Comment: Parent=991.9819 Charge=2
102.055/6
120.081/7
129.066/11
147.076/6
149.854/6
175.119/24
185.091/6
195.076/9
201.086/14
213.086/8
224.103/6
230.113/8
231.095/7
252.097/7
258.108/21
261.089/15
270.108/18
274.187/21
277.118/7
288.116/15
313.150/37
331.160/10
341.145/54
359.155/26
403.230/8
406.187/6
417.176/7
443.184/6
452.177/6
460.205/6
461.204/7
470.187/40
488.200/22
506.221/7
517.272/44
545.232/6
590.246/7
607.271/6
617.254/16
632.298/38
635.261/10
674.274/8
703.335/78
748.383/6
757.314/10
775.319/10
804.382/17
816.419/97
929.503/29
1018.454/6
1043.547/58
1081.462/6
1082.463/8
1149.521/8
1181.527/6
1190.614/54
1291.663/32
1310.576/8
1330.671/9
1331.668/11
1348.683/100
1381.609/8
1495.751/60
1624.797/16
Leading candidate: ETGAEFGTFNILADNEVR
Conf.: strong, 90%
Mods: none
Formula: C86H131N23O31
Calculated monoisotopic mass: 1981.9381 Da
Error: +5.6 ppm
Share of listed intensity explained: 84%
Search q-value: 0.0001
Protein's organism: Marchantia polymorpha
Neutral mass: 1981.949 Da
Stretches of unproven order: E1-T2
Marked peaks: 102.055 -> a1 | 120.081 -> imm. F | 129.066 -> int. GA | 175.119 -> y1 | 201.086 -> int. AE | 213.086 -> b2-H2O | 230.113 -> int. TGA | 231.095 -> b2 | 258.108 -> int. GAE | 270.108 -> b3-H2O | 274.187 -> y2 | 277.118 -> int. EF | 288.116 -> b3 | 331.160 -> a4 | 341.145 -> b4-H2O | 359.155 -> b4 | 403.230 -> y3 | 460.205 -> a5 | 470.187 -> b5-H2O | 488.200 -> b5 | 517.272 -> y4 | 607.271 -> a6 | 617.254 -> b6-H2O | 632.298 -> y5 | 635.261 -> b6 | 674.274 -> b7-H2O | 703.335 -> y6 | 748.383 -> y13²⁺ | 775.319 -> b8-H2O | 804.382 -> y14-NH3²⁺ | 816.419 -> y7 | 929.503 -> y8 | 1043.547 -> y9 | 1149.521 -> b11-H2O | 1190.614 -> y10 | 1291.663 -> y11 | 1330.671 -> y12-H2O | 1331.668 -> y12-NH3 | 1348.683 -> y12 | 1495.751 -> y13 | 1624.797 -> y14

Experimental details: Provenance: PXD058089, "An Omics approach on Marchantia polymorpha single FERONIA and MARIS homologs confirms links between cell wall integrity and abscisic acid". In terms of species, the sample is from Marchantia polymorpha. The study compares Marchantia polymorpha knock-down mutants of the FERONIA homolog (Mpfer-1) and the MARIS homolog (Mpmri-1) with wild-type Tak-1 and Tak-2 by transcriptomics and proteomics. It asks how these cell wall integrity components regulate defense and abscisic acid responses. Recorded for this sample: run type: fraction series; material: thallus with rhizoids; pooled conditions: Tak-1, Tak-2, Mpfer-1, Mpmri-1; extract: strong cation exchange fractionation; fraction: SCX fraction 6. The protease used was trypsin. The fragmentation method was HCD, and the measurements were made on Q Exactive Plus.